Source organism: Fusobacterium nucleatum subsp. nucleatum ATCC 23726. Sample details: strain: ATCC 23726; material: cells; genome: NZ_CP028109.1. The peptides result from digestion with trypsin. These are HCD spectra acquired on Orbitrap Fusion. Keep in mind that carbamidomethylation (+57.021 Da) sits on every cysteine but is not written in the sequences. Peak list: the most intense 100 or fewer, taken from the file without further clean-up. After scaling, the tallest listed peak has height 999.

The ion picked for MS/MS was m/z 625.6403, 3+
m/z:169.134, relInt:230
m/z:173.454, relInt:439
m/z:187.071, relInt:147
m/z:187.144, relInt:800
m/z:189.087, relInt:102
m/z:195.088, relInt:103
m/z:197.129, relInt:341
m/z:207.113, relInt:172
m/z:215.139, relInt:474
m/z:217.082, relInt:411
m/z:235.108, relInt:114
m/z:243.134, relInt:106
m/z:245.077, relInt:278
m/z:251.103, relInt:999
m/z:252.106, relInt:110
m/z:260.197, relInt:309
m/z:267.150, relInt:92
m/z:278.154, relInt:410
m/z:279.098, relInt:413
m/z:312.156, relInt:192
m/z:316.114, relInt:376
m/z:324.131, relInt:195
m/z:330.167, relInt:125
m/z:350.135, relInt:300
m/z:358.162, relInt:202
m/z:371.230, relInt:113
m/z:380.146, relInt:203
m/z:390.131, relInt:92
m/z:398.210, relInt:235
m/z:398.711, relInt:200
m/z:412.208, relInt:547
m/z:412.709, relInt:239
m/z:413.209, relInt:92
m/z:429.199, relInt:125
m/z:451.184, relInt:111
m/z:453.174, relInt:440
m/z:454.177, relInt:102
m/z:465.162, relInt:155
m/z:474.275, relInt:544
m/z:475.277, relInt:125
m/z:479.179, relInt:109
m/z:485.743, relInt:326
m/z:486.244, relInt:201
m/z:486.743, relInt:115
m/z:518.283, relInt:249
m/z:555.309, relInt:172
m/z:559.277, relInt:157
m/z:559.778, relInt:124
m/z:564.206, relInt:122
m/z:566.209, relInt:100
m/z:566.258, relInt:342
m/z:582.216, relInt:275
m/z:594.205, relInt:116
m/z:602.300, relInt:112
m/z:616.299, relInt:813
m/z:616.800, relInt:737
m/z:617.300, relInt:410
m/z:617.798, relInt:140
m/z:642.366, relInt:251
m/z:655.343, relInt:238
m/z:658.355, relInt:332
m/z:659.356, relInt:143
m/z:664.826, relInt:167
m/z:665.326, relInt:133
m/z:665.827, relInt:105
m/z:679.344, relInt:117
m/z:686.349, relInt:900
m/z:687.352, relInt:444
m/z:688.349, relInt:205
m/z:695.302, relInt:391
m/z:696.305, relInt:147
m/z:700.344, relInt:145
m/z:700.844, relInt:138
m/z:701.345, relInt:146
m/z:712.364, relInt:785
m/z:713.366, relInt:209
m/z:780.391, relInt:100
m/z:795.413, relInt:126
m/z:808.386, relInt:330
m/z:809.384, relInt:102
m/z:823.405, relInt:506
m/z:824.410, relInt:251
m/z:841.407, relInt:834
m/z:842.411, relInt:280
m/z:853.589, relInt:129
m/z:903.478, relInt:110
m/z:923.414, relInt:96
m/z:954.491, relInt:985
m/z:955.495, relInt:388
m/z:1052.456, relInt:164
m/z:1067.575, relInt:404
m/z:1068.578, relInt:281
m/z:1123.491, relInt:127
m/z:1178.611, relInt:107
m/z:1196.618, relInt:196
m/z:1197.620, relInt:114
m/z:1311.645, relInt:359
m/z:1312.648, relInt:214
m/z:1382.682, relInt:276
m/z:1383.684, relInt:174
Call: ITDYADELLEGHEEIK
Posterior probability: 99%
Modifications: none | Elemental formula: C82H127N19O31 | Backbone bonds with an ion: 12 of 15 | Protein match: Leucine--tRNA ligase (leuS, Q8RIQ3) | Location: 196-211 | Taxon: Fusobacterium nucleatum | Observed mass: 1873.899 Da | Residues whose order the peaks leave open: I1-T2, I15-K16
Fragment ions: y8 at 954.491 | y7 at 841.407 | a2 at 187.144 | y6 at 712.364 | b2 at 215.139 | int(EGHE) at 453.174 | y9 at 1067.575 | y8 13C at 955.495 | int(ADE) at 316.114 | y11 at 1311.645 | b2-H2O at 197.129 | y2 at 260.197 | int(DYA) at 350.135 | y9 13C at 1068.578 | y7 13C at 842.411 | y12 at 1382.682 | y4 at 518.283 | y5 at 655.343 | y11 13C at 1312.648 | y6 13C at 713.366 | int(TDY) at 380.146 | int(DEL) at 358.162 | y10 at 1196.618 | int(EGH) at 324.131 | b3-H2O at 312.156 | y12 13C at 1383.684 | int(DYAD) at 465.162 | b3 at 330.167 | int(ADEL) at 429.199 | y10 13C at 1197.620 | y3-H2O at 371.230 | int(TDYA) at 451.184 | int(YADE) at 479.179 | y10-H2O at 1178.611 | int(EGHE) 13C at 454.177